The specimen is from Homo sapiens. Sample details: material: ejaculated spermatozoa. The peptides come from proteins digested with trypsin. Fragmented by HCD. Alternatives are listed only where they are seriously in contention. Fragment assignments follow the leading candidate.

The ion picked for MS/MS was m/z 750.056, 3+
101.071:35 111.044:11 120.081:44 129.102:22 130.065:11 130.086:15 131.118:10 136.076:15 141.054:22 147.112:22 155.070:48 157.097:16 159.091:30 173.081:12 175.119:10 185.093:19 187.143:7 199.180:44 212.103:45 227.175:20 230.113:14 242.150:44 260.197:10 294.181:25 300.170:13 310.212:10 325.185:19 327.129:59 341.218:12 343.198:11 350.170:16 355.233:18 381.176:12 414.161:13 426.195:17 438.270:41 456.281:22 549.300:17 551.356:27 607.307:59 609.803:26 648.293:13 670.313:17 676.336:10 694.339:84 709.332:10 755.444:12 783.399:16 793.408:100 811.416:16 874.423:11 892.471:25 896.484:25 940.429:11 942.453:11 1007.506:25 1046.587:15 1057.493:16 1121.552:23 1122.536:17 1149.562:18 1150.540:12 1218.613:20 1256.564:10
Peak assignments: 147.11 y1, 294.18 y2, 607.31 y5, 694.34 y6, 793.41 y7, 892.47 y8, 1007.51 y9, 1121.55 y10, 609.80 y11(2+), 227.18 b2, 355.23 b3, 456.28 b4, 755.44 b6, 129.10 y1-18, 130.09 y1-17, 676.34 y6-18, 438.27 b4-18, 551.36 b5-18, 199.18 a2, 157.10 int SP-28, 185.09 int SP, 212.10 int PN, 230.11 int QT, 242.15 int IQ, 300.17 int IW, 325.19 int IQT-18, 327.13 int PND, 343.20 int IQT, 414.16 int SPND, 426.20 int PNDV, 101.07 imm Q, 120.08 imm F, 159.09 imm W
Suggested sequence: LIQTIWTSSPNDVVSPSEFK
Assignment confidence: secure
PTMs: none
Molecular formula: C102H158N24O33
Theoretical neutral mass: 2247.1423 Da
Explained intensity: 68%
Bond coverage: 13 of 19
From protein: Ubiquitin carboxyl-terminal hydrolase 2 (USP2, O75604)
Protein positions: 321-340
Taxon: Homo sapiens
Residues the ladder does not order: I5-W6, T7-S9, P16-E18